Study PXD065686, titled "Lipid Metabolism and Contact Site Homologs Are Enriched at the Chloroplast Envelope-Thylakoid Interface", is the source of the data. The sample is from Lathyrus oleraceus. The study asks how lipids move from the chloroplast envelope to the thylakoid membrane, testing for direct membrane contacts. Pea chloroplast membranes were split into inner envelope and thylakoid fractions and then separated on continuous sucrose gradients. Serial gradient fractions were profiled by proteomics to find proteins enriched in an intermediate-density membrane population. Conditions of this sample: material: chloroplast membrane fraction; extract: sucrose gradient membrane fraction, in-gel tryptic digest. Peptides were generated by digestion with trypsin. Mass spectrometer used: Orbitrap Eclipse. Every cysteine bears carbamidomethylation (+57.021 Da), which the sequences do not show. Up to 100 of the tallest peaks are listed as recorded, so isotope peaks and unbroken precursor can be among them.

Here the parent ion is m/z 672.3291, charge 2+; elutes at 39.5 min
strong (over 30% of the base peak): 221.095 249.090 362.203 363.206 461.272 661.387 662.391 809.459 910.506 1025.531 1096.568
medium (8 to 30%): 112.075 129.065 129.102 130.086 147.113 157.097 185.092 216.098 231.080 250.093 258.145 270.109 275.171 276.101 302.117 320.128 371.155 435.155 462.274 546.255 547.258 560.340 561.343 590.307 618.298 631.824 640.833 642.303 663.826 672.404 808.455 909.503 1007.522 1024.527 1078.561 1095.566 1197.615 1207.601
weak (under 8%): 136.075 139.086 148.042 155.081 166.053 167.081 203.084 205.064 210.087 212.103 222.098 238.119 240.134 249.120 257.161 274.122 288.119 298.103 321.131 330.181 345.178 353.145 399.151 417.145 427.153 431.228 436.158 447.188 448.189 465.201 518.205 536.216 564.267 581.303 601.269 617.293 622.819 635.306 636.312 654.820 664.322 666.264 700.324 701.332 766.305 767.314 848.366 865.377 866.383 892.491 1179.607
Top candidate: M[+15.9949]TADTFTVVSQK, 99%
PTMs: oxidation on M1 | Molecular formula: C57H94N14O21S | Monoisotopic mass: 1342.6439 Da | Bond coverage: 10 of 11 | Protein match: EF-hand domain-containing protein (KIW84_046221, A0A9D4XQE1) | Residues: 98-109 | Species: Pisum sativum | Observed mass: 1342.644 Da | Order not shown by the fragments: M1-T2
Annotated peaks:
129.102 → y1-H2O
130.086 → y1-NH3
147.113 → y1
185.092 → b2-CH4SO
216.098 → int SQ
221.095 → a2
222.098 → a2 13C
231.080 → b2-H2O
249.090 → b2
250.093 → b2 13C
257.161 → y2-H2O
258.145 → y2-NH3
270.109 → int TAD-H2O
275.171 → y2
288.119 → int TAD
302.117 → b3-H2O
320.128 → b3
321.131 → b3 13C
345.178 → y3-NH3
362.203 → y3
363.206 → y3 13C
371.155 → b4-CH4SO
417.145 → b4-H2O
435.155 → b4
436.158 → b4 13C
461.272 → y4
462.274 → y4 13C
465.201 → int DTFT
560.340 → y5
661.387 → y6
662.391 → y6 13C
766.305 → b7-H2O
808.455 → y7
865.377 → b8-H2O
909.503 → y8
1024.527 → y9
1095.566 → y10